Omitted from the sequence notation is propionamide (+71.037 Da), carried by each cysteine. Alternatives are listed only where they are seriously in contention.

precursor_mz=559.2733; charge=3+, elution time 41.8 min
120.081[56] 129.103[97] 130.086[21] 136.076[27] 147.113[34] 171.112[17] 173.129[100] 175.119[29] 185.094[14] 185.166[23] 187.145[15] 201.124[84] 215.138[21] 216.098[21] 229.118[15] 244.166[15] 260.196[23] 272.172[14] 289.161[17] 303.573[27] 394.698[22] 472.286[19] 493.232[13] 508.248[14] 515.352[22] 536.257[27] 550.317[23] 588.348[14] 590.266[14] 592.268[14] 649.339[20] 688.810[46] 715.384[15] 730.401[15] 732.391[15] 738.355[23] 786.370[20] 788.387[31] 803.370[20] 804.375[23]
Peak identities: 175.12 -> y1 +R; 272.17 -> y2 +P; 472.29 -> y4 +SL; 715.38 -> y6 +QD; 508.25 -> y8²⁺ +HY; 688.81 -> y11²⁺ +PTM[Dioxidation]; 738.36 -> y12²⁺ +V; 201.12 -> b2 +SI; 786.37 -> y13-NH3²⁺; 536.26 -> b9-H2O²⁺; 173.13 -> a2; 136.08 -> imm Y
Top candidate: SIVPTM[Dioxidation]HYQDSLPR
Confidence: strong
Mods: dioxidation on M6 | Error: -3.3 ppm | Backbone bonds with an ion: 7 of 13 | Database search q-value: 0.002 | Source protein: Carnitine O-palmitoyltransferase 2, mitochondrial (CPT2, Q2KJB7) | Protein's organism: Bos taurus

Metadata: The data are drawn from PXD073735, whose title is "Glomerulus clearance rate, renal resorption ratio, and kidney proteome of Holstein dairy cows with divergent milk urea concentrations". Species sampled: Bos taurus. Cleaved with trypsin. Data acquired on Q Exactive HF.